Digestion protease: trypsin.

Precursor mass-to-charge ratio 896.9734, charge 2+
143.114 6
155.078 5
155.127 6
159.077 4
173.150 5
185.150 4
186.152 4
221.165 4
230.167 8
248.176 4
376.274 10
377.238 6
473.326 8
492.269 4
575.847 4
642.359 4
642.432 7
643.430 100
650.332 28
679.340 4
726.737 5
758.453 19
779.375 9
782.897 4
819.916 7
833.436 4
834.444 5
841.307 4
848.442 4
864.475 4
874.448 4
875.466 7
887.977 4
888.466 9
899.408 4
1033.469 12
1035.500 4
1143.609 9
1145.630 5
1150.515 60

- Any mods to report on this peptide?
  Yes. Reportable: a TMT 6/10/11-plex tag on the N-terminus and a TMT 6/10/11-plex tag on K12.

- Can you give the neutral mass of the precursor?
  1791.932 Da, calculated as (m/z − 1.00728) × 2.

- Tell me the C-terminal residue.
  It is lysine (K).

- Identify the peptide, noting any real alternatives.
  [+229.1629]-FTGDEQQDPGIK[+229.1629] [near certain]

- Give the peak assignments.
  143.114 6 none
155.078 5 none
155.127 6 none
159.077 4 int(TG)
173.150 5 none
185.150 4 none
186.152 4 none
221.165 4 none
230.167 8 tag ion
248.176 4 none
376.274 10 y1
377.238 6 b1
473.326 8 none
492.269 4 none
575.847 4 none
642.359 4 none
642.432 7 none
643.430 100 y4
650.332 28 b4
679.340 4 none
726.737 5 none
758.453 19 y5
779.375 9 b5
782.897 4 none
819.916 7 none
833.436 4 none
834.444 5 none
841.307 4 none
848.442 4 none
864.475 4 none
874.448 4 none
875.466 7 none
887.977 4 precursor-H2O(2+)
888.466 9 precursor-NH3(2+)
899.408 4 none
1033.469 12 none
1035.500 4 b7
1143.609 9 y8
1145.630 5 none
1150.515 60 b8

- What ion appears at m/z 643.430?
  For m/z 643.430, the assignment is y4: the last 4 residues (PGIK), charge 1+.

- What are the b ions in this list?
  b1, b4, b5, b7 and b8.

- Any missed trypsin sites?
  Missed cleavages: none.